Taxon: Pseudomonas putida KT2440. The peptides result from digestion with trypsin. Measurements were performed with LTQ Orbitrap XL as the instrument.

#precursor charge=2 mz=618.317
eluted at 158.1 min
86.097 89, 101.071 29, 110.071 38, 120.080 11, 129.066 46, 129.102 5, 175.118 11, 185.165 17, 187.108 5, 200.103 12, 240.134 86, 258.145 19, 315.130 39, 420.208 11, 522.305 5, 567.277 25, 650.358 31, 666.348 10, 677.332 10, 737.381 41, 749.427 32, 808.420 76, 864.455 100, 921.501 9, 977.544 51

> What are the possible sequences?
GAADIAAVFTGDK (prob. 99%)

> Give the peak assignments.
420.208  y4
567.277  y5
666.348  y6
737.381  y7
808.420  y8
921.501  y9
129.066  b2
200.103  b3
315.130  b4
129.102  y1-H2O
101.071  a2
86.097  imm(L/I)
120.080  imm(F)

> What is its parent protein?
Flagellar hook-associated protein 2 (fliD, Q88ES7), residues 353 to 365.

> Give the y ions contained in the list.
y4, y5, y6, y7, y8 and y9.